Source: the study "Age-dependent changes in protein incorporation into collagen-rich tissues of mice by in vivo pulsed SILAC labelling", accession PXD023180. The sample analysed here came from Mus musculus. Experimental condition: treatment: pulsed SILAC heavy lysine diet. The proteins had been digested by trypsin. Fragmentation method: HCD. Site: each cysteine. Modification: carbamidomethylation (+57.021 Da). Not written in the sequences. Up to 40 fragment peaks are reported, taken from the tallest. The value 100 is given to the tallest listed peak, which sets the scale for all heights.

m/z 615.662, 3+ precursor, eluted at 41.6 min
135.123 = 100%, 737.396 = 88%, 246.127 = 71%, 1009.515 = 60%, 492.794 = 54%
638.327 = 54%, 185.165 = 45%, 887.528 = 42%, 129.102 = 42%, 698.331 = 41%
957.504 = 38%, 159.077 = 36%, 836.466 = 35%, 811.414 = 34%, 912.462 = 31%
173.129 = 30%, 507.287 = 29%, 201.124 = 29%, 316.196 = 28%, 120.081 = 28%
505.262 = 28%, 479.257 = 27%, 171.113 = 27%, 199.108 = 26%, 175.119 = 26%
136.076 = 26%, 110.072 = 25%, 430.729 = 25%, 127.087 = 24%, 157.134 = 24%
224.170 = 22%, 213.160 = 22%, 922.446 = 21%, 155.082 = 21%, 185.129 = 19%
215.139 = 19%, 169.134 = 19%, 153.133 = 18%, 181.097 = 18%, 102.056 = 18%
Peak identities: 102.056 (immonium E), 135.123 (y1-H2O), 153.133 (y1), 175.119 (b2-NH3), 224.170 (y2), 505.262 (y9 2+), 507.287 (b5), 638.327 (b6), 698.331 (y6), 737.396 (b7), 811.414 (y7), 836.466 (b8), 912.462 (y8), 1009.515 (y9)
Matches:
1. K[+6.0201]GESVMVVPTLSEEEAK[+6.0201] - 99%
Modifications: a heavy SILAC label on K1 and a heavy SILAC label on K17; Calculated mass: 1843.9640 Da; Bonds covered: 9 of 16; Protein: Peroxiredoxin-6 (Prdx6, O08709); Position in protein: 183-199; Protein's organism: Mus musculus; Neutral mass: 1843.964 Da; Residues whose order the peaks leave open: K1-V5, S12-E15